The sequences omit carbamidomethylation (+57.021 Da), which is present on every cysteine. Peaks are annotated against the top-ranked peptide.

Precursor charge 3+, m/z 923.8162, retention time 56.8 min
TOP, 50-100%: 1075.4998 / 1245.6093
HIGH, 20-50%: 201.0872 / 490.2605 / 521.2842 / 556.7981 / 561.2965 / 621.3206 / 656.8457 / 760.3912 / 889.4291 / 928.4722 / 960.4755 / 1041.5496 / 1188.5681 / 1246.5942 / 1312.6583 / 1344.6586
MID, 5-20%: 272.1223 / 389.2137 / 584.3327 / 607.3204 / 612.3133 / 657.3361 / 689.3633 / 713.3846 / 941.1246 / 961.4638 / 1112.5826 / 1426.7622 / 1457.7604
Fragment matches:
389.2137: y3 +VDR
490.2605: y4 +T
561.2965: y5 +A
689.3633: y6 +Q
760.3912: y7 +A
889.4291: y8 +E
960.4755: y9 +A
1075.4998: y10 +D
1188.5681: y11 +L
1245.6093: y12 +G
1344.6586: y13 +V
1457.7604: y14 +I
584.3327: b6
928.4722: b9 +NTE
1041.5496: b10 +I
521.2842: b10²⁺
1112.5826: b11 +A
556.7981: b11²⁺
621.3206: b12²⁺ +E
1312.6583: b13 +A
656.8457: b13²⁺
713.3846: b14²⁺ +I
612.3133: b12-H2O²⁺
201.0872: internal AE
272.1223: internal AEA
Putative IDs:
1. KAVDAVNTEIAEAIVGLDAEAQATVDR | 99%
Chemical formula: C117H197N33O44
Theoretical neutral mass: 2768.4192 Da
Share of listed intensity explained: 89%
Bonds covered: 17 of 26
Protein: Enolase (eno, A0A9R0P5Q3)
Location: 66-92
Species: Amycolatopsis mediterranei
Residues the ladder does not order: K1-V6, N7-E9, V25-R27

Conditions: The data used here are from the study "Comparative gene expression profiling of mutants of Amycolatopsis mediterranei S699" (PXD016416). Sample: Amycolatopsis mediterranei S699. Proteome profiling compares wild type Amycolatopsis mediterranei S699 with the mutant DCO#34, which produces 24-desmethylrifamycin B, at 42 h and 96 h of growth to study how rifamycin and its analog are made. A strain that does not produce the analog serves as negative control. Experimental condition: material: cells. Enzyme used for proteolysis: trypsin. Instrument for these spectra: Q Exactive.